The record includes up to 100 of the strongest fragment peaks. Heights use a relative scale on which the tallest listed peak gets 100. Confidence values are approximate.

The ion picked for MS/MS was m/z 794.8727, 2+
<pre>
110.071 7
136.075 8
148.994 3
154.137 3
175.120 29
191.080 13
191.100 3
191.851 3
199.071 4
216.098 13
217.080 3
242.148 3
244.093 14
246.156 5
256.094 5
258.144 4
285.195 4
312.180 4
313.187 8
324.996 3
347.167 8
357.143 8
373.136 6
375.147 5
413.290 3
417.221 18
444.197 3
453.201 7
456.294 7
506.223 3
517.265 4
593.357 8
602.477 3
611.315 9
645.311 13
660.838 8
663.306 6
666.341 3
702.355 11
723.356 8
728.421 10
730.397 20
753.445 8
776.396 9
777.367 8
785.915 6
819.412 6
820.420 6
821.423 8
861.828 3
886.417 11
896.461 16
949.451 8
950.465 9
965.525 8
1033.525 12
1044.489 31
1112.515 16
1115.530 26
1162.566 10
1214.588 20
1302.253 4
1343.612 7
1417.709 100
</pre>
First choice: TDGTVAGTYGPQEHR (confidence 0.99)
PTMs: none | Formula: C66H101N21O25 | Mass error: +1.9 ppm | Intensity explained: 27% | Bonds covered: 9 of 14 | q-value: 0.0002 | Source protein: Penicillin-binding protein 4 (pbpE1, A0ABY3Z6U0) | Residues: 24-38 | Precursor neutral mass: 1587.731 Da | Residues the ladder does not order: T1-D2, G3-T4, G7-T8, P11-E13
Peaks accounted for: 175.12 y1 | 312.18 y2 | 666.34 y5 | 723.36 y6 | 886.42 y7 | 1044.49 y9 | 1115.53 y10 | 1214.59 y11 | 217.08 b2 | 375.15 b4 | 199.07 b2-18 | 256.09 b3-18 | 357.14 b4-18 | 258.14 int(GTV) | 110.07 immonium H | 136.08 immonium Y

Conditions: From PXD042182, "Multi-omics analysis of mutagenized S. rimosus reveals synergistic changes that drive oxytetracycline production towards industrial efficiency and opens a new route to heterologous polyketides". Sample species: Streptomyces rimosus subsp. rimosus. The sample: material: cells. The proteins underwent trypsin digestion. Which instrument? Q Exactive HF. Where isotope peaks gave a fragment's charge, it was converted to its singly charged m/z.